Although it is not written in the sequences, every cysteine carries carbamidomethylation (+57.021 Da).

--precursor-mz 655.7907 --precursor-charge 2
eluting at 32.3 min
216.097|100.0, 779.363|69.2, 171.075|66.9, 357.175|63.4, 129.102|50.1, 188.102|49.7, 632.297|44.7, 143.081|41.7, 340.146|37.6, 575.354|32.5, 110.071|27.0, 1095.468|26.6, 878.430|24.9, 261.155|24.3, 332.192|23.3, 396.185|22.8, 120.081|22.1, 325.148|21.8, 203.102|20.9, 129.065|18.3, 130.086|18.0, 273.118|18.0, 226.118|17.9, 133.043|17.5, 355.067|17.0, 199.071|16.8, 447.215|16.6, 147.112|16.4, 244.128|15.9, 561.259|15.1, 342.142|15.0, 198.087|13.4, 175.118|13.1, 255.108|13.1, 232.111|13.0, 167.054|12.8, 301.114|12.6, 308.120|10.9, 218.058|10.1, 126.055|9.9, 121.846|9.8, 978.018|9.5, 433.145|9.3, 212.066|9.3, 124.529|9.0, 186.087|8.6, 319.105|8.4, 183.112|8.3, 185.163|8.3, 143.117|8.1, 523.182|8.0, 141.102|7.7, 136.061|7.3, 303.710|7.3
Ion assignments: 147.112 y1 +K, 261.155 y2 +N, 332.192 y3 +A, 447.215 y4 +D, 561.259 y5 +N, 632.297 y6 +A, 779.363 y7 +F, 878.430 y8 +V, 216.097 b2 +NT, 273.118 b3 +G, 433.145 b4 +C, 129.102 y1-H2O, 130.086 y1-NH3, 244.128 y2-NH3, 198.087 b2-H2O, 199.071 b2-NH3, 255.108 b3-H2O, 188.102 a2, 186.087 int(AN), 218.058 int(GC), 301.114 int(AND), 319.105 int(TGC), 120.081 F immonium, 133.043 C(cam) immonium
Assignment: NTGCVFANDANK
Reliability: 99%
Could also be: none
PTMs: only the fixed ones
Calculated mass: 1309.5721 Da
Share of listed intensity explained: 52%
Cleavages seen: 10 of 11
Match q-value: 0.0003
Order not fixed by the main ion series: N1-T2

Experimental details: The sample was obtained from Saccharomycopsis capsularis. Sample details: strain: CBS7262; material: cells; time: vegetative growth, 3 days; medium: YPD agar. Proteins were digested with trypsin. The measurements used Q Exactive as the mass spectrometer and HCD for fragmentation.